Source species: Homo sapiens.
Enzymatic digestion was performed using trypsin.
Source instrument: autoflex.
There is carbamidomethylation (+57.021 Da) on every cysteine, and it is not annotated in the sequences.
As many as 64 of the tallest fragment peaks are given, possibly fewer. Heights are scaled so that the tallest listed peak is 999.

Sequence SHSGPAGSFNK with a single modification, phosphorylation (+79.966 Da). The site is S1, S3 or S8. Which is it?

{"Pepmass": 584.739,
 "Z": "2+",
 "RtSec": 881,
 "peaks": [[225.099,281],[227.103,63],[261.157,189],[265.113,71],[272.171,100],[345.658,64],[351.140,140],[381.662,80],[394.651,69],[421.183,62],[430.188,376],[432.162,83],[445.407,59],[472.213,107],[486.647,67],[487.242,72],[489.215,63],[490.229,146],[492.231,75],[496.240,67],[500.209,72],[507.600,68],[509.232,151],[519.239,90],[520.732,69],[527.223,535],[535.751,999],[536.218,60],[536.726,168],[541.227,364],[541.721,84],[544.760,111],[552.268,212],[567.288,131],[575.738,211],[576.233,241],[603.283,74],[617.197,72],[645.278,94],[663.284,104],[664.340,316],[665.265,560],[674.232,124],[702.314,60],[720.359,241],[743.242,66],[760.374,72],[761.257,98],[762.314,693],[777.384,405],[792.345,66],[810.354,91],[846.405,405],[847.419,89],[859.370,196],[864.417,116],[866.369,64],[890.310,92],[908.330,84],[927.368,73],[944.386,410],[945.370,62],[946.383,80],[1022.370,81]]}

Localization to S3 is in line with b2 at 225.099, y10^2 at 541.227 and y9 at 944.386; localization to S1 is not. The fragment evidence, y5 at 552.268, y7 at 720.359 and y8 at 777.384, agrees with S3 but not with S8. With the modification at S3, the peptide reads SHS(+79.97)GPAGSFNK.

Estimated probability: 99%
Peaks accounted for: 261.157 y2, 552.268 y5, 720.359 y7, 777.384 y8, 944.386 y9, 541.227 y10^2, 225.099 b2, 617.197 b6, 674.232 b7, 761.257 b8, 908.330 b9, 1022.370 b10, 760.374 y8-NH3, 846.405 y9-H3PO4, 927.368 y9-NH3, 492.231 y10-H3PO4^2, 351.140 b4-H3PO4, 519.239 b6-H3PO4, 663.284 b8-H3PO4, 743.242 b8-H2O, 810.354 b9-H3PO4, 890.310 b9-H2O, 535.751 prec-H3PO4^2, 575.738 prec-H2O^2, 576.233 prec-NH3^2